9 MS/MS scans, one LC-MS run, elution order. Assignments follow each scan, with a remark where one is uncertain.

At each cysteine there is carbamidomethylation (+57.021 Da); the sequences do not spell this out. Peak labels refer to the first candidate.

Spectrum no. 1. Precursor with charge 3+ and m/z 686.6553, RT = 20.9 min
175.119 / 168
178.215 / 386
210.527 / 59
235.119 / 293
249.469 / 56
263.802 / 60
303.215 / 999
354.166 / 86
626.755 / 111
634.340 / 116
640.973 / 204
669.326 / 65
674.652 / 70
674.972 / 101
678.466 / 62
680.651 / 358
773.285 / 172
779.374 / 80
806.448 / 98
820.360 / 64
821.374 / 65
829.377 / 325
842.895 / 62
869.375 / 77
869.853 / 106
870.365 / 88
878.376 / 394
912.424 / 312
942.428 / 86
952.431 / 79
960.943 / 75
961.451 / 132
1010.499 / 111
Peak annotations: {"y1 +R": 175.119, "y2 +K": 303.215, "y7": 806.448, "y13(2+)": 779.374, "y15(2+) +HE": 912.424, "y16(2+) +P": 960.943, "y16(3+)": 640.973, "b2 +HP": 235.119, "b10(2+)": 626.755, "b15(2+)": 878.376, "b16(2+) +K": 942.428, "y16-17(2+)": 952.431, "b3-18": 354.166, "b15-18(2+)": 869.375, "b15-17(2+)": 869.853, "parent-18(3+)": 680.651, "y16(2+) isotope": 961.451}
Best candidate: HPHEPHEHGRPPPPDKR and a calcium ion in place of two protons (+37.947 Da), position not fixed by the fragments, tentative, 40%

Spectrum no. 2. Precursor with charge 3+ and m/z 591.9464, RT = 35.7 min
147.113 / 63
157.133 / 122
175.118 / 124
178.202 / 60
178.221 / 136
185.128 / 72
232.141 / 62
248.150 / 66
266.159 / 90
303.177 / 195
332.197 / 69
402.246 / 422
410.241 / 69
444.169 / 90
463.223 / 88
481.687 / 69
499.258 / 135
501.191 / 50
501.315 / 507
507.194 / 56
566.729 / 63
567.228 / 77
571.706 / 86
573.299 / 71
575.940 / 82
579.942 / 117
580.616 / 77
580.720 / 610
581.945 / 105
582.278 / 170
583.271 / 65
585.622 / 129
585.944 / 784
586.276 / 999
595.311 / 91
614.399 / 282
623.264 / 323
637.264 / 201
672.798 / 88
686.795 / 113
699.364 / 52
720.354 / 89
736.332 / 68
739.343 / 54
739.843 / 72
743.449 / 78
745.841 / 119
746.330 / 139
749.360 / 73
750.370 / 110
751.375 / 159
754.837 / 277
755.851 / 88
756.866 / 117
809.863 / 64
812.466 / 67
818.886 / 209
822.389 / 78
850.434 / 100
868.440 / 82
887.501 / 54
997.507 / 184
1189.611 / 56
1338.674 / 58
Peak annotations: {"y1 +R": 175.118, "y2 +G": 232.141, "y3 +A": 303.177, "y4 +V": 402.246, "y5 +V": 501.315, "y6 +I": 614.399, "y7 +E": 743.449, "y9 +GS": 887.501, "y13(2+)": 754.837, "y14(2+) +K": 818.886, "b2 +HK": 266.159, "b5 +QYY": 720.354, "b6(2+) +E[Cation:Ca]": 444.169, "b9(2+) +GSE": 580.720, "b10(2+) +I": 637.264, "b11(2+) +V": 686.795, "b12(2+) +V": 736.332, "y8-18": 812.466, "y13-18(2+)": 745.841, "y13-17(2+)": 746.330, "b2-18": 248.150, "b8-18(2+)": 507.194, "b9-18(2+)": 571.706, "parent-18(3+)": 585.944, "parent-17(3+)": 586.276}
Best candidate: HKQYYEGSEIVVAGR + a calcium ion in place of two protons (+37.947 Da) (site open), good, 90%

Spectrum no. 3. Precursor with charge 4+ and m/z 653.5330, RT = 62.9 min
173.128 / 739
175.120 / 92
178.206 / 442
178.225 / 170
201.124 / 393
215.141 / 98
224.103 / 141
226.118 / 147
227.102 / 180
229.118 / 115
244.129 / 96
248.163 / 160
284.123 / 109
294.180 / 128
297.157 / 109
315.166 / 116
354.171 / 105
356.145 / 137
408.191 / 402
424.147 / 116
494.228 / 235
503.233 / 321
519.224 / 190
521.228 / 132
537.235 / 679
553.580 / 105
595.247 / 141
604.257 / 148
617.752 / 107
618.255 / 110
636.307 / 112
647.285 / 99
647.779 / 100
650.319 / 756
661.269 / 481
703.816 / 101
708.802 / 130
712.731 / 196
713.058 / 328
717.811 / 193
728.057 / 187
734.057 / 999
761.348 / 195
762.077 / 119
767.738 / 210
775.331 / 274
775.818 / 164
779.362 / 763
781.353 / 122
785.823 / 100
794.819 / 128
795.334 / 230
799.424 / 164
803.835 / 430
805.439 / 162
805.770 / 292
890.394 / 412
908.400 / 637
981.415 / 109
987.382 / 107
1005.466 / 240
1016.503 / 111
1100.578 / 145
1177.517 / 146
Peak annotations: no ion series assigned
Best candidate: unknown

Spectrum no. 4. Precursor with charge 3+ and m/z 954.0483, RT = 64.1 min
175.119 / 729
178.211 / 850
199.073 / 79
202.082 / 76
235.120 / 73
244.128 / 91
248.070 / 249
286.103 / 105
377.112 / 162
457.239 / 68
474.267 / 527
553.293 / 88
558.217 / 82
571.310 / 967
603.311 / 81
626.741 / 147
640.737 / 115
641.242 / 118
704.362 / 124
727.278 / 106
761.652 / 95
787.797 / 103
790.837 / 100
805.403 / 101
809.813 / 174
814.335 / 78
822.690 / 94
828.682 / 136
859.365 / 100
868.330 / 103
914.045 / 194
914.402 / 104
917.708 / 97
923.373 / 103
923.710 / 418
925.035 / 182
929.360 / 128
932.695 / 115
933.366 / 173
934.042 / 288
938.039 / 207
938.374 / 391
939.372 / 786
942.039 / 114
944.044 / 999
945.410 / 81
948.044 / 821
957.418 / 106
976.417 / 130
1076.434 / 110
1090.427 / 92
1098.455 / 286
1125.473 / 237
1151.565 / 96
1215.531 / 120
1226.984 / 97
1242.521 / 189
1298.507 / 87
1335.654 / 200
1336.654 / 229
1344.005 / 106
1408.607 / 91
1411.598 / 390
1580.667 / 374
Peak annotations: no ion series assigned
Best candidate: no peptide assigned

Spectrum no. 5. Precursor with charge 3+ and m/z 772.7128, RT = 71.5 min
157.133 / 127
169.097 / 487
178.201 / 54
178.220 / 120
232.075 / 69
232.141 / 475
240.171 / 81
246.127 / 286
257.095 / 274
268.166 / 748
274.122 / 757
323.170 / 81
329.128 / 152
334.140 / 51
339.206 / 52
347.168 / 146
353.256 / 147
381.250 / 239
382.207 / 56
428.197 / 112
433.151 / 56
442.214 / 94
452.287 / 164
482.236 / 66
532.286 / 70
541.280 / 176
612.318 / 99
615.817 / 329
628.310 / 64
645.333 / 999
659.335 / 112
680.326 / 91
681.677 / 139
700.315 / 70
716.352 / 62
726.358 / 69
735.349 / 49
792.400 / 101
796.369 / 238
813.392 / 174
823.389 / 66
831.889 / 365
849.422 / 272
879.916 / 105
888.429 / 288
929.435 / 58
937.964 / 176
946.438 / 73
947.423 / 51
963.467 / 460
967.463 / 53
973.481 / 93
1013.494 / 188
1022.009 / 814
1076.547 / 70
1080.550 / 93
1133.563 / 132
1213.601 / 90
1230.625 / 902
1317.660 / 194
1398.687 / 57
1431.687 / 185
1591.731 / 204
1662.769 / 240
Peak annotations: {"y2 +GR": 232.141, "y3 +D": 347.168, "y5 +GK": 532.286, "y6 +P[Oxidation]": 645.333, "y6(2+)": 323.170, "y7 +F": 792.400, "y8 +G": 849.422, "y9 +N": 963.467, "y9(2+)": 482.236, "y10 +I": 1076.547, "y11 +G": 1133.563, "y12 +P": 1230.625, "y12(2+)": 615.817, "y13 +S": 1317.660, "y13(2+)": 659.335, "y14 +N": 1431.687, "y14(2+)": 716.352, "y15 +C": 1591.731, "y15(2+)": 796.369, "y16 +A": 1662.769, "y16(2+)": 831.889, "y17(2+) +I": 888.429, "y18(2+) +V": 937.964, "y19(2+) +A": 973.481, "y20(2+) +P": 1022.009, "y20(3+)": 681.677, "b2 +IC": 274.122, "b4 +PA": 442.214, "b5 +V": 541.280, "y6-17": 628.310, "y9-17": 946.438, "y12-17": 1213.601, "y17-17(2+)": 879.916, "y20-17(2+)": 1013.494, "a2": 246.127, "int PA": 169.097, "int AC": 232.075, "int PAV": 268.166, "int CPA": 329.128, "int PAVI": 381.250, "int PGIN": 382.207, "int CPAV": 428.197, "int ACNS": 433.151, "int PAVIA": 452.287, "int PAVIAC": 612.318}
Best candidate: ICPAVIACNSPGINGFP[Oxidation]GKDGR, good, 90%

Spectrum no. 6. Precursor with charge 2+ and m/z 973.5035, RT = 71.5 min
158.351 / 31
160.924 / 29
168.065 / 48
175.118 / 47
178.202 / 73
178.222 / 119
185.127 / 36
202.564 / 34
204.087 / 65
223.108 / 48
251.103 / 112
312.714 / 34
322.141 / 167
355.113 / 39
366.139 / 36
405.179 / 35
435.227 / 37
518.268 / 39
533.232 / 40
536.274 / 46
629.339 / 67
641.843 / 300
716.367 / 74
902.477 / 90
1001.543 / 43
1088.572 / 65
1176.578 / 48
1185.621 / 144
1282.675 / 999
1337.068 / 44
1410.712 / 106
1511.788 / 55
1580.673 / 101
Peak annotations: {"y1 +R": 175.118, "y6": 629.339, "y7 +S": 716.367, "y9 +SV": 902.477, "y10 +V": 1001.543, "y11 +S": 1088.572, "y12 +P": 1185.621, "y13 +P": 1282.675, "y13(2+)": 641.843, "y15 +TQ": 1511.788, "b2 +SY": 251.103, "b3 +A": 322.141, "b4 +L": 435.227, "b5 +T": 536.274, "b5-18": 518.268, "a2": 223.108, "int AL": 185.127}
Best candidate: SYALTQPPSVSVSPGQTAR, fair, 75%

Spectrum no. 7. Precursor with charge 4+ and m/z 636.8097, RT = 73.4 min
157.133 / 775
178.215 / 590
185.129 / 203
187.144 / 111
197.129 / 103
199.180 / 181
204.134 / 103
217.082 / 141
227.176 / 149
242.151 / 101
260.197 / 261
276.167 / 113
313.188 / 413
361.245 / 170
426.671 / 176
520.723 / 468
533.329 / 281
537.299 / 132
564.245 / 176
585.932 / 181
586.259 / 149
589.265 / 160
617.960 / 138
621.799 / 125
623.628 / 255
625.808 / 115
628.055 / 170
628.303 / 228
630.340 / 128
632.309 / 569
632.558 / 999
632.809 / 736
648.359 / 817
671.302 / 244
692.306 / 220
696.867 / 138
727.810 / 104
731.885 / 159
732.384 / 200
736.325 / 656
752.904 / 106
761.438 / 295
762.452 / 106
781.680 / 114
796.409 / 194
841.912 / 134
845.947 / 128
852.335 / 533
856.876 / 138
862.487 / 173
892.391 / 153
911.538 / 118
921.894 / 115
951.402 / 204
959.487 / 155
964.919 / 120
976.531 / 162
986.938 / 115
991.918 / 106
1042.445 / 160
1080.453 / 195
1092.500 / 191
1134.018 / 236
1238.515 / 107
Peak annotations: {"y2 +LK": 260.197, "y3 +T": 361.245, "y5 +TA": 533.329, "y6 +D": 648.359, "y7 +I": 761.438, "y8 +T": 862.487, "y9 +N": 976.531, "y10(2+) +P": 537.299, "y14(2+)": 752.904, "y17(3+) +NPD[Cation:Ca]": 623.628, "b2 +AI": 185.129, "b3 +Q": 313.188, "b13(2+)": 736.325, "b16(2+) +PNT": 892.391, "b20(2+)": 1092.500, "y6-18": 630.340, "b11-18": 1238.515, "b13-17(2+)": 727.810, "b21-18(2+)": 1134.018, "a2": 157.133, "parent-18(4+)": 632.309, "parent-17(4+)": 632.558, "int ES": 217.082, "int IQ": 242.151, "parent-17(4+) isotope": 632.809}
Best candidate: AIQLSYNPDESSKPNTIDTATLK with a calcium ion in place of two protons (+37.947 Da); the site is not settled, good, 90%

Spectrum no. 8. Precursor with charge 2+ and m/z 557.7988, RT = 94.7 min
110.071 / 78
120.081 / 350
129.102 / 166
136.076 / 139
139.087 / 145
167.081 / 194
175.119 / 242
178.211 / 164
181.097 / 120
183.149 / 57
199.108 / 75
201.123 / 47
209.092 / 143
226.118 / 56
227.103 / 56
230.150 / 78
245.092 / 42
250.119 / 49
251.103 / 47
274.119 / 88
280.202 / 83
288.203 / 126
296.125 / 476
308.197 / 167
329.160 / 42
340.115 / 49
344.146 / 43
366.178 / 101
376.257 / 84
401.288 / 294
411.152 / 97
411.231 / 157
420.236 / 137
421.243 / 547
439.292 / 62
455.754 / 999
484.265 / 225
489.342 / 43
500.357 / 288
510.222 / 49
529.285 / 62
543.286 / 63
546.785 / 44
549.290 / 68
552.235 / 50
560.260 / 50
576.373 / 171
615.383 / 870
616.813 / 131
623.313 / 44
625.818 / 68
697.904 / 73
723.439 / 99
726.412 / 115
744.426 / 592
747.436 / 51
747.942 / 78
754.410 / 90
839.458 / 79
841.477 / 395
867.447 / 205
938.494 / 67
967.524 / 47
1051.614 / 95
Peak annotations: {"y1 +R": 175.119, "y2 +I": 288.203, "y3 +L": 401.288, "y4 +V": 500.357, "y5 +D": 615.383, "y5(2+)": 308.197, "y6 +E": 744.426, "y7 +P": 841.477, "y7(2+)": 421.243, "y8(2+) +S[Dehydrated]": 455.754, "y9(2+) +F": 529.285, "b3 +GFS[Dehydrated]": 274.119, "y6-18": 726.412, "parent-17(2+)": 549.290, "int S[Dehydrated]P-28": 139.087, "int S[Dehydrated]P": 167.081, "int PE-28": 199.108, "int PE-18": 209.092, "int PE": 227.103, "int S[Dehydrated]PE": 296.125, "int EDV": 344.146, "int S[Dehydrated]PED": 411.152, "imm. F": 120.081}
Best candidate: GFS[Dehydrated]PEDVLIR, good, 90%

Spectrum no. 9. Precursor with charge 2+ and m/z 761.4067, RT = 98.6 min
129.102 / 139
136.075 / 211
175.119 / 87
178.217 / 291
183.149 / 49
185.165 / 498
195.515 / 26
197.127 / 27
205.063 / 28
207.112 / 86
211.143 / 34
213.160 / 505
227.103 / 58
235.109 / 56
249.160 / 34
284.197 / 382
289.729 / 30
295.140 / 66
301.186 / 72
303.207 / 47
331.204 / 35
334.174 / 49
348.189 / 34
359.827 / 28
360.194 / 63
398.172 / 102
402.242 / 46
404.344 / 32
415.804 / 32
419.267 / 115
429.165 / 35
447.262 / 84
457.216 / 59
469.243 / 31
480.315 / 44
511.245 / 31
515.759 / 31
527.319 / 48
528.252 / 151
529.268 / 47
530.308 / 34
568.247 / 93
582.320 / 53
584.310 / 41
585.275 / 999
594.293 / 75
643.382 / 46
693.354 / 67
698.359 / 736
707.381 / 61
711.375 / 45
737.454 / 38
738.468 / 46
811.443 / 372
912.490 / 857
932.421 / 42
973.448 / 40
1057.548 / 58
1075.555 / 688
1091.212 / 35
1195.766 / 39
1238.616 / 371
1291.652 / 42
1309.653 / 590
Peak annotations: {"y1 +R": 175.119, "y4 +N[Ammonia-loss]GQ": 457.216, "y5 +A": 528.252, "y6 +G": 585.275, "y7 +I": 698.359, "y8 +L": 811.443, "y9 +T": 912.490, "y10 +Y": 1075.555, "y11 +Y": 1238.616, "y12 +A": 1309.653, "b2 +LV": 213.160, "b3 +A": 284.197, "b4 +Y": 447.262, "b6 +YT": 711.375, "y6-17": 568.247, "y10-18": 1057.548, "y12-18": 1291.652, "a2": 185.165, "a4": 419.267, "int AY-28": 207.112, "int AY": 235.109, "int VAY": 334.174, "int AYY": 398.172, "imm. Y": 136.075}
Best candidate: LVAYYTLIGAN[Ammonia-loss]GQR, fair, 70%; LVAYYTLIGANGQ[Ammonia-loss]R, speculative, 5%

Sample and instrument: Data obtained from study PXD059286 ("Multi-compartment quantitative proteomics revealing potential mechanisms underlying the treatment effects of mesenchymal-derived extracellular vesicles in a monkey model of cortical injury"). The sample was taken from Macaca mulatta. Aged female rhesus monkeys received a cortical injury to the hand area of primary motor cortex and were given intravenous vehicle (PBS) or mesenchymal stromal cell-derived extracellular vesicles; brain tissue, CSF and plasma proteomes were profiled over time. These runs are depleted plasma collected 14 days after injury, before the second infusion, from six monkeys. High Select depletion of abundant plasma proteins, detergent-cocktail extraction, precipitation and on-pellet trypsin digestion (SEPOD); nano-LC on 65 cm CSH C18 column, 180 min gradient, Orbitrap Fusion Lumos DDA, 240k MS1, HCD MS2 in Orbitrap. Sample conditions: material: depleted plasma; health: cortical injury of primary motor cortex; time: 14 days after injury (before second infusion). Proteolysis was carried out with trypsin. Precursors were fragmented using HCD; instrument: Orbitrap Fusion Lumos.